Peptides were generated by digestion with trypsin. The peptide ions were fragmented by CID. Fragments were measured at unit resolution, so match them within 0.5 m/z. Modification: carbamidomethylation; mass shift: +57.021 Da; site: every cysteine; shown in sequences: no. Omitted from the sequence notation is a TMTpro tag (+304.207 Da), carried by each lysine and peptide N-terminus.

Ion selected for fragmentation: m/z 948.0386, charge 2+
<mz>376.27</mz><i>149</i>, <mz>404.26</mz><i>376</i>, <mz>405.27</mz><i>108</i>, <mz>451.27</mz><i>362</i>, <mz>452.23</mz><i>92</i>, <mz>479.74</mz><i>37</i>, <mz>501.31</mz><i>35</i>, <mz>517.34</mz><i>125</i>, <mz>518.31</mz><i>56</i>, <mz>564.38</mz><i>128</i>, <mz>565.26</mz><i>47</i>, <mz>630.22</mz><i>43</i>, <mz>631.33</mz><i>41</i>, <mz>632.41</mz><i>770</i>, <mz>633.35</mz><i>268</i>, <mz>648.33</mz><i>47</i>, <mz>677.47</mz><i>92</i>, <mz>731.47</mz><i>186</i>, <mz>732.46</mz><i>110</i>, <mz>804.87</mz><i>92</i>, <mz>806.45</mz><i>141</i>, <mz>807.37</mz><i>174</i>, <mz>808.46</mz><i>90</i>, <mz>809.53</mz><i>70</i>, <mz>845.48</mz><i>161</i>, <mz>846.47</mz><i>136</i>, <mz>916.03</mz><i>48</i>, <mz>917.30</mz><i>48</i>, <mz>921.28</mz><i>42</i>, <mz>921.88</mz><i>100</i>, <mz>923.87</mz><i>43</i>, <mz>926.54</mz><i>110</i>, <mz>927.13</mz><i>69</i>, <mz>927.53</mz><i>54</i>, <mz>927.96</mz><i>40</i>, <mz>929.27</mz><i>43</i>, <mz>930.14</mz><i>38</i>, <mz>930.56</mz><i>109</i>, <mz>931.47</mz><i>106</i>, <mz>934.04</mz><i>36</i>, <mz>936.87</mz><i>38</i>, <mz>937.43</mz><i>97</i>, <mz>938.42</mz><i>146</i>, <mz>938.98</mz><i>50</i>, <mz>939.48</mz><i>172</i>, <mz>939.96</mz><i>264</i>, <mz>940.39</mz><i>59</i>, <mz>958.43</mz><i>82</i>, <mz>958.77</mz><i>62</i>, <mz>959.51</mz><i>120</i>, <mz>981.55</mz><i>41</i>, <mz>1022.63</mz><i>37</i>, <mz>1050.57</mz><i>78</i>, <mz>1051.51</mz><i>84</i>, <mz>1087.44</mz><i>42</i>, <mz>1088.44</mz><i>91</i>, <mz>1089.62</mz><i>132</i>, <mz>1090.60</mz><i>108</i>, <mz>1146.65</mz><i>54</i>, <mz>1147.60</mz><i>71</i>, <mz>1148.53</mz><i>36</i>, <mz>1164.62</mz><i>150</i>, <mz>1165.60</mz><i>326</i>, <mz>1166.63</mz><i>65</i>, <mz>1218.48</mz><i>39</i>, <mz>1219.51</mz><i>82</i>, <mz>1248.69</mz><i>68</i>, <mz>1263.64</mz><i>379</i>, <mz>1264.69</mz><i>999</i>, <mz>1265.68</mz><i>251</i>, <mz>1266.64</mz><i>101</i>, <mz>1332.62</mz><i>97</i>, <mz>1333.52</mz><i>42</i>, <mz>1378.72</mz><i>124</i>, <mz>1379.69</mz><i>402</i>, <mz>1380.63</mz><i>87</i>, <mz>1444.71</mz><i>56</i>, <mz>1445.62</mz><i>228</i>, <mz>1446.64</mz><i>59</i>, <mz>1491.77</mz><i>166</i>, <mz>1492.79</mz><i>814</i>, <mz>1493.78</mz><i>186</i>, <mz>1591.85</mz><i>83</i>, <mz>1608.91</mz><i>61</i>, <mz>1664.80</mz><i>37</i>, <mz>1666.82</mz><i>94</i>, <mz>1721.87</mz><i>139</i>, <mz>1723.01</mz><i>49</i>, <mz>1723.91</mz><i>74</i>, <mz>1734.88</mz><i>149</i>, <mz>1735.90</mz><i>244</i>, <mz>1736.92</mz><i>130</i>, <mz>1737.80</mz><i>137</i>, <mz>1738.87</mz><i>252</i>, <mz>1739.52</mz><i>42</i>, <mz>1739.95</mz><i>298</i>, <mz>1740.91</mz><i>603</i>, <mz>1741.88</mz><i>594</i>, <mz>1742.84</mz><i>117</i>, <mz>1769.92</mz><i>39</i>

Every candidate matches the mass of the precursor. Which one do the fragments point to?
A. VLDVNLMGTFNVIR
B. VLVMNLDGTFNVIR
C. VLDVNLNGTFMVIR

A, sequence VLDVNLMGTFNVIR. The matched b and y ions number 17 for A, 11 for B and 13 for C.

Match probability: 99%
Peaks accounted for: a1 (376.27) | b1 (404.26) | b1 M+1 (405.27) | y4 (501.31) | b2 (517.34) | b2 M+1 (518.31) | b3 (632.41) | b3 M+1 (633.35) | y5 (648.33) | b4 (731.47) | b4 M+1 (732.46) | y7 (806.45) | b5 (845.48) | a6 (930.56) | y8 (937.43) | p-H2O²⁺ (938.98) | b6 (958.43) | y9 (1050.57) | b7 (1089.62) | b7 M+1 (1090.60) | y10-NH3 (1147.60) | y10-NH3 M+1 (1148.53) | y10 (1164.62) | y11 (1263.64) | y12 (1378.72) | y13 (1491.77)